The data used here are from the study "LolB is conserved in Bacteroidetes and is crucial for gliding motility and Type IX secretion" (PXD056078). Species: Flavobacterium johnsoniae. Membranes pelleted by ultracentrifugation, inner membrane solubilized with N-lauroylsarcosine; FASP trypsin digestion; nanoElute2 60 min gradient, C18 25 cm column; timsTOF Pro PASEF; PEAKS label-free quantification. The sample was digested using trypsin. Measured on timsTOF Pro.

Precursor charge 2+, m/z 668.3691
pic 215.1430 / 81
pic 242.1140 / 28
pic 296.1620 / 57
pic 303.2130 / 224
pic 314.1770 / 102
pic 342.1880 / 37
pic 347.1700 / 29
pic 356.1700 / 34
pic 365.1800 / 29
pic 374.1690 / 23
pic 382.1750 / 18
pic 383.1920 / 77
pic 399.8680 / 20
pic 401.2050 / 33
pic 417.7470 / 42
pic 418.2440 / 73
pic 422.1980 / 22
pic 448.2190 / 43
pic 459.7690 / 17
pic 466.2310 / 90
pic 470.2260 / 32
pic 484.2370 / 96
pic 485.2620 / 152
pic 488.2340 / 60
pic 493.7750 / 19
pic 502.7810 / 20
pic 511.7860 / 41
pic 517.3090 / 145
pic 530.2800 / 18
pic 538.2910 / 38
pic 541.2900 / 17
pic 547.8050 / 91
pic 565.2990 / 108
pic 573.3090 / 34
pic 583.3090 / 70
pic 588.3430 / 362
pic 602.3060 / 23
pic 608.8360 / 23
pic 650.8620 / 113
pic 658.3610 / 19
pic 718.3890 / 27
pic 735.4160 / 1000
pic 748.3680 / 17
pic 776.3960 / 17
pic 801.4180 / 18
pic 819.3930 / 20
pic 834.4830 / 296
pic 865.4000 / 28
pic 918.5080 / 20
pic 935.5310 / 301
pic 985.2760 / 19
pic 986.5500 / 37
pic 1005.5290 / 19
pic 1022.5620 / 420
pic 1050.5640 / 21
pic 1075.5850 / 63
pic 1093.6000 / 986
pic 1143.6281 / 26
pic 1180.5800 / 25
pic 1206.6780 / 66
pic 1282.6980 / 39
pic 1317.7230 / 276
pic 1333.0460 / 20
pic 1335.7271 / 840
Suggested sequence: EIASTVFAVDKR
Confidence: almost certain, 99%
PTMs: none
Calculated monoisotopic mass: 1334.7194 Da
Explained intensity: 77%
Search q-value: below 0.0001
Source protein: CarboxypepD_reg-like domain-containing protein (SAMN05444388_11198, A0A1M5TEN5)
Protein positions: 534-545
Species: Flavobacterium johnsoniae
Neutral mass: 1334.724 Da
Marked peaks:
mz,ion
215.1430,a2
296.1620,b3-H2O
303.2130,y2
314.1770,b3
383.1920,b4-H2O
401.2050,b4
417.7470,y7^2
418.2440,y3
484.2370,b5-H2O
502.7810,y9-H2O^2
511.7860,y9^2
517.3090,y4
538.2910,y10-H2O^2
583.3090,b6-H2O
588.3430,y5
718.3890,y6-NH3
735.4160,y6
801.4180,b8-H2O
834.4830,y7
918.5080,b9
935.5310,y8
1005.5290,y9-NH3
1022.5620,y9
1075.5850,y10-H2O
1093.6000,y10
1206.6780,y11
1335.7271,p